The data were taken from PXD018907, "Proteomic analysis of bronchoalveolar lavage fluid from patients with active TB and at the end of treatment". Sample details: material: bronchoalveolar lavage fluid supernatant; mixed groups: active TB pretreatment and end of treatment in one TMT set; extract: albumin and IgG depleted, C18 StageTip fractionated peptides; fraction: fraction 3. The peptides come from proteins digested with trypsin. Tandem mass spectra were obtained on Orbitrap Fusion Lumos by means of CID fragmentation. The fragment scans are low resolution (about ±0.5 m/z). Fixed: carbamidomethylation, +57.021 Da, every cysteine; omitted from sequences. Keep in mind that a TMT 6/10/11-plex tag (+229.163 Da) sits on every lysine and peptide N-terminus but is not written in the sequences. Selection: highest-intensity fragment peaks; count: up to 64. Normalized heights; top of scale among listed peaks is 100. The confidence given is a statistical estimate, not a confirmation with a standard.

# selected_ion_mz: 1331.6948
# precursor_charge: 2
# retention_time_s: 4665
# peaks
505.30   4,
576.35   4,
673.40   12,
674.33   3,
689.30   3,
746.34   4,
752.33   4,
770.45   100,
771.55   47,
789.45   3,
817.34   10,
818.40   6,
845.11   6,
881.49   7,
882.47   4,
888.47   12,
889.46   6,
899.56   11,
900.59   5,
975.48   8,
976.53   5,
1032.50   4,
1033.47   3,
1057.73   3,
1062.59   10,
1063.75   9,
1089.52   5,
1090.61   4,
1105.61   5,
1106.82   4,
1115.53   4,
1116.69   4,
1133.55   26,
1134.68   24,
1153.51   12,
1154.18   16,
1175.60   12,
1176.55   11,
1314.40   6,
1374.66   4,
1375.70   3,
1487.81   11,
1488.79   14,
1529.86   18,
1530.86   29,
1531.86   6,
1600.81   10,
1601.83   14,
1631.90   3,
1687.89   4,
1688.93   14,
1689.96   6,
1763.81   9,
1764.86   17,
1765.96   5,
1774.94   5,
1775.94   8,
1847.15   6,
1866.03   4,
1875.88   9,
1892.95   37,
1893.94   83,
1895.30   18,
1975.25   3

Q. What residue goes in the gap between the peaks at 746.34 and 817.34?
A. A gap of 71.00 fits alanine (A), residue mass 71.04.

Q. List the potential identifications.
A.
  ELGCGAASGTPSGILYEPPAEK (firm, 99%)

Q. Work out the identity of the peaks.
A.
ion	m/z
y2	505.30
y3	576.35
y4	673.40
y4 iso1	674.33
b4	689.30
b5	746.34
y5	770.45
y5 iso1	771.55
a6	789.45
b6	817.34
b6 iso1	818.40
y6-H2O	881.49
b7	888.47
b7 iso1	889.46
y6	899.56
y6 iso1	900.59
b8	975.48
b8 iso1	976.53
b9	1032.50
y7	1062.59
a10	1105.61
b10-H2O	1115.53
b10	1133.55
y8	1175.60
y8 iso1	1176.55
b13	1374.66
b13 iso1	1375.70
b14	1487.81
y12	1529.86
b15	1600.81
y14	1687.89
b16	1763.81
y15	1774.94
b17-NH3	1875.88
b17	1892.95

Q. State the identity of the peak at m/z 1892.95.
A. What appears at m/z 1892.95 is b17, namely the first 17 residues (ELGCGAASGTPSGILYE), charge 1+.

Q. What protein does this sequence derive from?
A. CD5 antigen-like (CD5L, O43866), residues 64 to 85.

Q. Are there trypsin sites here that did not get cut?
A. No, none.

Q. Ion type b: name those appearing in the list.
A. b4, b5, b6, b7, b8, b9, b10, b13, b14, b15, b16 and b17.